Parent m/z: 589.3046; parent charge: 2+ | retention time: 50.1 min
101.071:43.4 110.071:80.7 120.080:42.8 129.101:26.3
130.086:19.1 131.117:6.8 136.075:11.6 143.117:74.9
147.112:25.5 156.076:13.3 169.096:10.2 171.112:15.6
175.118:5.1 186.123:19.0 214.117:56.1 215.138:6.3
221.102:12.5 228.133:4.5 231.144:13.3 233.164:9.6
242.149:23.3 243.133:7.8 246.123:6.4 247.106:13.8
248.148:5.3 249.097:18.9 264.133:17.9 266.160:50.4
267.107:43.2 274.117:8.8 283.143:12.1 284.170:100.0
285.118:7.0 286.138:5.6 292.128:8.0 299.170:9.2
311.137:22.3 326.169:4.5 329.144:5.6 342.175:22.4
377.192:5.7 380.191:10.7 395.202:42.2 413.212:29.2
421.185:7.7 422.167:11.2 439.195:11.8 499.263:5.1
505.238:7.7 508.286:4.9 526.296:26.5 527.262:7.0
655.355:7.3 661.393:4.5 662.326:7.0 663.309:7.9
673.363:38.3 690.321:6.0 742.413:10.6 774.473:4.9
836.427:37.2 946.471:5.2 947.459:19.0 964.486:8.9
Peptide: [Carbamyl]-GIQYFIEHK
Match probability: 0.99
Modified residues: carbamylation on the N-terminus
Calculated monoisotopic mass: 1176.5928 Da
Error: +1.6 ppm
Cleavages seen: 7 of 8
From protein: Cytohesin-4 (CYTH4, Q9UIA0)
Organism: Homo sapiens
Neutral mass: 1176.595 Da
Residues whose order the peaks leave open: G1-I2
Assignments:
101.071:43.4(imm Q) 110.071:80.7(imm H) 120.080:42.8(imm F) 129.101:26.3(y1-H2O+)
130.086:19.1(y1-NH3+) 131.117:6.8(none) 136.075:11.6(imm Y) 143.117:74.9(none)
147.112:25.5(y1+) 156.076:13.3(none) 169.096:10.2(none) 171.112:15.6(none)
175.118:5.1(none) 186.123:19.0(a2+) 214.117:56.1(b2+) 215.138:6.3(IE-CO internal)
221.102:12.5(none) 228.133:4.5(none) 231.144:13.3(none) 233.164:9.6(none)
242.149:23.3(IQ internal) 243.133:7.8(IE internal) 246.123:6.4(none) 247.106:13.8(none)
248.148:5.3(none) 249.097:18.9(EH-H2O internal) 264.133:17.9(QY-CO internal) 266.160:50.4(y2-H2O+)
267.107:43.2(EH internal) 274.117:8.8(none) 283.143:12.1(YF-CO internal) 284.170:100.0(y2+)
285.118:7.0(none) 286.138:5.6(none) 292.128:8.0(QY internal) 299.170:9.2(none)
311.137:22.3(YF internal) 326.169:4.5(none) 329.144:5.6(none) 342.175:22.4(b3+)
377.192:5.7(none) 380.191:10.7(IEH internal) 395.202:42.2(y3-H2O+) 413.212:29.2(y3+)
421.185:7.7(none) 422.167:11.2(none) 439.195:11.8(QYF internal) 499.263:5.1(none)
505.238:7.7(b4+) 508.286:4.9(y4-H2O+) 526.296:26.5(y4+) 527.262:7.0(FIEH internal)
655.355:7.3(y5-H2O+) 661.393:4.5(none) 662.326:7.0(none) 663.309:7.9(none)
673.363:38.3(y5+) 690.321:6.0(none) 742.413:10.6(none) 774.473:4.9(none)
836.427:37.2(y6+) 946.471:5.2(y7-H2O+) 947.459:19.0(y7-NH3+) 964.486:8.9(y7+)

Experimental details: Sample origin: Homo sapiens. Experimental condition: clinical group: histologically normal; time: adult; material: CD4+ T cells; extract: basic reversed-phase peptide fractionation; method: basic reversed-phase fractionation, LTQ Orbitrap Velos; fraction: 12. Cleavage enzyme: trypsin. Fragmentation mode: HCD.